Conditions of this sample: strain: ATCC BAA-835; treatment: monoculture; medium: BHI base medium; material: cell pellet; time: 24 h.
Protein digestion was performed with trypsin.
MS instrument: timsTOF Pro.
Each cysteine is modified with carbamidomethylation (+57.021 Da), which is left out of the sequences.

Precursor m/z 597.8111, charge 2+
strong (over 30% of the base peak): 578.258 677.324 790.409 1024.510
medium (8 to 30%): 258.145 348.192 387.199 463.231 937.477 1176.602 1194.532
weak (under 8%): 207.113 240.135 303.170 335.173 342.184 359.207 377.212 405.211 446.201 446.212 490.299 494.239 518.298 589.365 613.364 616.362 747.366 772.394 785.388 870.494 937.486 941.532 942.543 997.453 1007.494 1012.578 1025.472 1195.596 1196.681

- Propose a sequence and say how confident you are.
  1. GISFLVDQGMK | 0.99

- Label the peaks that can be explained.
  240.135 [b_3-18] | 258.145 [b_3] | 335.173 [y_3] | 348.192 [int(ISF)] | 387.199 [b_4-18] | 405.211 [b_4] | 463.231 [y_4] | 490.299 [a_5] | 518.298 [b_5] | 578.258 [y_5] | 677.324 [y_6] | 772.394 [y_7-18] | 790.409 [y_7] | 937.486 [y_8] | 1007.494 [y_9-17] | 1024.510 [y_9]

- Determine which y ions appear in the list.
  y3, y4, y5, y6, y7, y8 and y9.

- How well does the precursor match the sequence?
  Calc. m/z 597.8130, error -3.2 ppm.

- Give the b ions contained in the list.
  b3, b4 and b5.

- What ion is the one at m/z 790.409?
  It is y_7 at m/z 790.409: the last 7 residues (LVDQGMK), charge 1+.